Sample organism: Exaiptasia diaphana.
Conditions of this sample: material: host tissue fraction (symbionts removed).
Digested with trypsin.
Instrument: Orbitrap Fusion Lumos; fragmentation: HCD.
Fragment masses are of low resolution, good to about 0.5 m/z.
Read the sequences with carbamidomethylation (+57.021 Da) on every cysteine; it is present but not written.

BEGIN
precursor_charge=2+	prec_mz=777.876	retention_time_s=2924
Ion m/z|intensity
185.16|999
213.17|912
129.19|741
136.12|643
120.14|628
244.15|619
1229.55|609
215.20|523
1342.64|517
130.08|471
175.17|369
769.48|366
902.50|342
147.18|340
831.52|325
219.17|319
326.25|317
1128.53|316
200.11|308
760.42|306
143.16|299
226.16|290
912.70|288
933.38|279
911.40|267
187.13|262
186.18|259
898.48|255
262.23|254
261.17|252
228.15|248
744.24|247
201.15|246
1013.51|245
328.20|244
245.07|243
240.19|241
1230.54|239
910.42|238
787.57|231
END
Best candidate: IVITDDETFCVSR
Est. probability: 99%
Theoretical neutral mass: 1553.7396 Da
Bond coverage: 7 of 12
Observed mass: 1553.737 Da
Order not shown by the fragments: I1-V2, E7-V11
Annotated peaks: 185.16 is a(2); 213.17 is b(2); 120.14 is imm(F); 244.15 is y(2)-H2O; 1229.55 is y(10); 1342.64 is y(11); 175.17 is y(1); 326.25 is b(3); 1128.53 is y(9); 898.48 is y(7); 262.23 is y(2); 1013.51 is y(8); 1230.54 is y(10) M+1